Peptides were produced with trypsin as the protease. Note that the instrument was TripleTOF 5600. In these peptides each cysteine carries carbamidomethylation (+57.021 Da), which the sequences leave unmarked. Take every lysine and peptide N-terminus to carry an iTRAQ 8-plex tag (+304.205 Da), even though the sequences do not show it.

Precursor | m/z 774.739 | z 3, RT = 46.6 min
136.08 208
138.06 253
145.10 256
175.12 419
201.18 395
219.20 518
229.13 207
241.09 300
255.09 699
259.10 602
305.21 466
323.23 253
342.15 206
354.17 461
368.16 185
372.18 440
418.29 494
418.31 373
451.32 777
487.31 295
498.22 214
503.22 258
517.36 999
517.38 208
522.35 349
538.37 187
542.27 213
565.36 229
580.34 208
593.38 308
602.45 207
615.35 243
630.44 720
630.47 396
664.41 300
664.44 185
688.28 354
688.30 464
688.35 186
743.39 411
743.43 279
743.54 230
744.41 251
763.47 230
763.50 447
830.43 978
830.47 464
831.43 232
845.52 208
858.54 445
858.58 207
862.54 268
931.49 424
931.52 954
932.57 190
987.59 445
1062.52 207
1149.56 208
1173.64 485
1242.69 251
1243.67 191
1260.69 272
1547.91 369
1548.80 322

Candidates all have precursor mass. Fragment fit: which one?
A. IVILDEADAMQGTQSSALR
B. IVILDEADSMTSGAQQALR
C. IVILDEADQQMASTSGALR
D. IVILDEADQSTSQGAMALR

Best fit: B
A count of matched b and y ions gives 7 for A, 13 for B, 7 for C and 7 for D.

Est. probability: 0.99
Peak annotations: 517.36 b2+ | 830.43 y8+ | 630.44 b3+ | 418.29 b1+ | 1173.64 b8+ | 305.21 whole tag | 858.54 b5+ | 987.59 b6+ | 931.49 y9+ | 175.12 y1+ | 743.43 y7+ | 1260.69 b9+ | 1242.69 b9-H2O+ | 615.35 y5+ | 743.54 b4+ | 1149.56 y11+ | 602.45 a3+ | 1062.52 y10+